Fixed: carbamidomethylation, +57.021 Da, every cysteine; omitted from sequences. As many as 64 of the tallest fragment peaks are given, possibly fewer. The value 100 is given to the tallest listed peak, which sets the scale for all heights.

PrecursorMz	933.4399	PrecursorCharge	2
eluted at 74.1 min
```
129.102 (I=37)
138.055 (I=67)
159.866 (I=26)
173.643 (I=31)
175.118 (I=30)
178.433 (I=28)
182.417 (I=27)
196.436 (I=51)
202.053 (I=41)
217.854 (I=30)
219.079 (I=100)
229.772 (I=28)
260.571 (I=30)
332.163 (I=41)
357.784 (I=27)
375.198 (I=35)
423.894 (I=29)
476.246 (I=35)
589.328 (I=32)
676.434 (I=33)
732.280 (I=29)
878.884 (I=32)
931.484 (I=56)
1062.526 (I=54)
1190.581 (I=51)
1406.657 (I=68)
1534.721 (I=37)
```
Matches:
* AM[Oxidation]LQTDQMNVELTAER (99%)
Mods: oxidation on M2 | Chemical formula: C75H128N22O29S2 | Theoretical neutral mass: 1864.8659 Da | Mass error: -0.3 ppm | Cleavages seen: 10 of 15 | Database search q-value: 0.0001 | From protein: Myosin-9 (MYH9, A0A671YF98) | Protein positions: 1759-1774 | Organism: Sparus aurata | Order not fixed by the main ion series: A1-M2, T5-D6, N9-E11, A14-E15
Interpreted peaks:
y1+ 175.118
y3+ 375.198
y4+ 476.246
y5+ 589.328
y8+ 931.484
y9+ 1062.526
y10+ 1190.581
y12+ 1406.657
y13+ 1534.721
b2+ 219.079
b3+ 332.163

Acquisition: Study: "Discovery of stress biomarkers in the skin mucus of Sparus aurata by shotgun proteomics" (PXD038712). The sample under study is from Sparus aurata. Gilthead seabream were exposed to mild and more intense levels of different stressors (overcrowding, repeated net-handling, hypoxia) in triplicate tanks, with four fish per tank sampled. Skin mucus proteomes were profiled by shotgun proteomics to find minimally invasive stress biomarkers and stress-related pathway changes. Enzyme: trypsin. Note that the instrument was Q Exactive.